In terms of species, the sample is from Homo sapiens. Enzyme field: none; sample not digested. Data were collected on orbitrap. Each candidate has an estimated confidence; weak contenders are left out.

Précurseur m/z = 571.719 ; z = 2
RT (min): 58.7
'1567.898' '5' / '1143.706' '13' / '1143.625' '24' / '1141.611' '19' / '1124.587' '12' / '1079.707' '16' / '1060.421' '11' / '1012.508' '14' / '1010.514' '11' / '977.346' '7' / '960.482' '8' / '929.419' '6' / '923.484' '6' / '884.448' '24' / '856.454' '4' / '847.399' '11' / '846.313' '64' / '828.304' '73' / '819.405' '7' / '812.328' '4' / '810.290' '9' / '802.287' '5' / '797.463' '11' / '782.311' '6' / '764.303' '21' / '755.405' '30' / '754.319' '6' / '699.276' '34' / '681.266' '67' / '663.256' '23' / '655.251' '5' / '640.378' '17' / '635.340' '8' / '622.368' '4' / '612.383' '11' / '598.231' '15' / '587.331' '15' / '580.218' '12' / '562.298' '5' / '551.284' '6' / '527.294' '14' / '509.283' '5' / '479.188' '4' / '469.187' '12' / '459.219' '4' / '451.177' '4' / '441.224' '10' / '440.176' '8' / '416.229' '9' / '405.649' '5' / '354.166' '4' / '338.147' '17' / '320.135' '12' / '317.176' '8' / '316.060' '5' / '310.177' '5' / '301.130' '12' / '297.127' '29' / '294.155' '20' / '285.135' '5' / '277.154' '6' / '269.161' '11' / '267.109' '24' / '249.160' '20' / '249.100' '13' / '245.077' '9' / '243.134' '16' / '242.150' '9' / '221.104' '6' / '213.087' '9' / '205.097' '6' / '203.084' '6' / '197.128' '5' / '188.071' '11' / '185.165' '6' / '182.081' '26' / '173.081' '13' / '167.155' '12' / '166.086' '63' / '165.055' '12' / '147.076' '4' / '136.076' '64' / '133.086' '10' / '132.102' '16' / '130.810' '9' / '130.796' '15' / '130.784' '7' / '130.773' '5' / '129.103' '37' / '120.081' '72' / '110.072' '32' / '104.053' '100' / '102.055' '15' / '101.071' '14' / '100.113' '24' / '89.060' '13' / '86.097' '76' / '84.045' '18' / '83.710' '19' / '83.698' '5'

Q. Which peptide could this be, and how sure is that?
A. EHAMETM[Oxidation]MF
How sure: 99%

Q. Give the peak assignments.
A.
84.045 → E-H2O immonium
102.055 → a1+
104.053 → M immonium
110.072 → H immonium
120.081 → F immonium
166.086 → y1+
249.100 → b2-H2O+
267.109 → b2+
297.127 → y2+
320.135 → b3-H2O+
338.147 → b3+
451.177 → b4-H2O+
469.187 → b4+
580.218 → b5-H2O+
598.231 → b5+
681.266 → b6-H2O+
699.276 → b6+
782.311 → b7-CH4SO+
812.328 → y7-CH4SO+
828.304 → b7-H2O+
846.313 → b7+
977.346 → b8+

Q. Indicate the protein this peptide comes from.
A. Protein S100-A10 (S100A10, P60903), residues 6 to 14.